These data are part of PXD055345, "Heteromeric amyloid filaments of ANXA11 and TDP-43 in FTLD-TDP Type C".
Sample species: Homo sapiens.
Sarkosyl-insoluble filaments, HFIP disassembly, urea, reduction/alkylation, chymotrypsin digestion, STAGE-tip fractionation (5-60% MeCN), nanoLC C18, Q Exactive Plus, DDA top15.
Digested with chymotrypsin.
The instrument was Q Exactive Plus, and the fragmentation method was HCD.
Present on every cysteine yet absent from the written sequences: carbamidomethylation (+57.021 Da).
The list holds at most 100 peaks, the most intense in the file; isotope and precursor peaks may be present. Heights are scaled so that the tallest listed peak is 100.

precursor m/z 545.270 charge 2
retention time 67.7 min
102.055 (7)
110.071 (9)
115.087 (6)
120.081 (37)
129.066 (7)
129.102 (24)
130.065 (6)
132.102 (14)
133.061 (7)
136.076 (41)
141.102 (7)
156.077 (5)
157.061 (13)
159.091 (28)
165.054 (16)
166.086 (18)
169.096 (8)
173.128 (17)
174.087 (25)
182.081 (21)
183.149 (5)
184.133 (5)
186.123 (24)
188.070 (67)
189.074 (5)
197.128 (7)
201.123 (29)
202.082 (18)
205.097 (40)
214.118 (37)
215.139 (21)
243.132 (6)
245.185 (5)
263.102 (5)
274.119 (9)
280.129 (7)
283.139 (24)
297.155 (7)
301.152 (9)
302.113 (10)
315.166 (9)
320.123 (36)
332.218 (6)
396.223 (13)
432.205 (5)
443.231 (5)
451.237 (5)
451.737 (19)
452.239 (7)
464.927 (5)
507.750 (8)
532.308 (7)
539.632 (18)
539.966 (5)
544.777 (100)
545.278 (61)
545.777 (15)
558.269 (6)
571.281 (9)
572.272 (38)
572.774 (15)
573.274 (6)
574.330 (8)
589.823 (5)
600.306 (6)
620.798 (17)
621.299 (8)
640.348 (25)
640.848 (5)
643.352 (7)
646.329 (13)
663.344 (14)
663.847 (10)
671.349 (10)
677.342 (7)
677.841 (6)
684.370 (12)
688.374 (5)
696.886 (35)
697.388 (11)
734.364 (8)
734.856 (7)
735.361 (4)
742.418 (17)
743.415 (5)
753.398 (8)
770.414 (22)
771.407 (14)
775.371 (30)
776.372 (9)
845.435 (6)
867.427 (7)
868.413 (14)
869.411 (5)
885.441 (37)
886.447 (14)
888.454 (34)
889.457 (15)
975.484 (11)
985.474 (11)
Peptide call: NSLERAVDW, near certain
Formula: C47H72N14O16; Bonds covered: 8 of 8; From protein: Ubiquitin carboxyl-terminal hydrolase 5 (USP5, P45974); Position in protein: 750-758; Measured neutral mass: 1088.525 Da; Cleavage: one end was not made by the enzyme; Order taken from the database: none
Labelled peaks: immonium E at 102.055, immonium W at 159.091, a2 at 174.087, b2 at 202.082, y1 at 205.097, b3-H2O at 297.155, y2-H2O at 302.113, b3 at 315.166, y2 at 320.123, b5 at 600.306, a6 at 643.352, y5 at 646.329, b6 at 671.349, a7 at 742.418, a7 iso1 at 743.415, b7 at 770.414, y6 at 775.371, y6 iso1 at 776.372, b8-H2O at 867.427, b8-NH3 at 868.413, b8-NH3 iso1 at 869.411, b8 at 885.441, b8 iso1 at 886.447, y7 at 888.454, y7 iso1 at 889.457, y8 at 975.484